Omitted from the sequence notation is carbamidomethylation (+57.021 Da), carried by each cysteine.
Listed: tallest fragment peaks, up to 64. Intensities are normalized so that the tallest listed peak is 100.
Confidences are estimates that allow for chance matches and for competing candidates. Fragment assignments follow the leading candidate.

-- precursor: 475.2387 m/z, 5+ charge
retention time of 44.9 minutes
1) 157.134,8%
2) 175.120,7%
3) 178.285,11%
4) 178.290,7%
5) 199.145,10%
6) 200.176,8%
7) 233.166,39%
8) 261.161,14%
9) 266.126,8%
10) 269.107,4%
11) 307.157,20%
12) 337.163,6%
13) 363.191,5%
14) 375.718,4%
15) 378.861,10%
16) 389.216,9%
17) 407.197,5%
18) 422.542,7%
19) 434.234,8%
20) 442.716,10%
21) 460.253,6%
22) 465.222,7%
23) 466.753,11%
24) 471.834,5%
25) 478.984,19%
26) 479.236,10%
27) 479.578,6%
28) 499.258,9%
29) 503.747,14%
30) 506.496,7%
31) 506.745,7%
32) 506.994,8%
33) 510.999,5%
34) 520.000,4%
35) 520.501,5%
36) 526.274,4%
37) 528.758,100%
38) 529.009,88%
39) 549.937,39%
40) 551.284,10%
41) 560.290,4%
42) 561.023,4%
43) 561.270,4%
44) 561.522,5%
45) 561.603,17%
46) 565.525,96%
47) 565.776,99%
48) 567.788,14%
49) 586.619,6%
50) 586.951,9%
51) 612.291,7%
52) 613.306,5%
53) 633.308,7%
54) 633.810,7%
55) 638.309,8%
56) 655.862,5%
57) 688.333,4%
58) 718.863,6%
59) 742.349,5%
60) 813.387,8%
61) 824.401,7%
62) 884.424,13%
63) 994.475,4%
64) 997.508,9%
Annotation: y1 +R = 175.12, y3 +VD = 389.22, y4 +H = 526.27, y5 +S = 613.31, y5++ = 307.16, y6 +E = 742.35, y7 +A = 813.39, y7++ = 407.20, y8 +A = 884.42, y8++ = 442.72, y9 +L = 997.51, y9++ = 499.26, y10++ +H = 567.79, y10+++ = 378.86, y11++ +M = 633.31, y11+++ = 422.54, y15++ = 824.40, y15+++ = 549.94, y17+++ +HQ = 638.31, b2 +IF = 261.16, b4 +AQ = 460.25, b6++ +HQ = 363.19, b12++ = 688.33, a2 = 233.17, p-NH3^5 = 471.83, internal AQH = 337.16, internal AQHQ = 465.22, y11++ iso1 = 633.81
Candidate peptides:
1. IFAQHQPDAVMHLAAESHVDR	0.99
Formula: C103H158N32O31S
Monoisotopic mass: 2371.1491 Da
Mass error: +3.4 ppm
Intensity explained: 32%
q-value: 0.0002
From protein: dTDP-glucose 4,6-dehydratase 1 (rfbB, P37759)
Residues whose order the peaks leave open: I1-F2, A3-Q4, H5-Q6, P7-V10, V19-D20

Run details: Organism: Escherichia coli. Experimental condition: fraction: peptide SEC fraction 9. Enzymatic digestion was performed using trypsin. MS/MS on Orbitrap Fusion Lumos, fragmentation by HCD.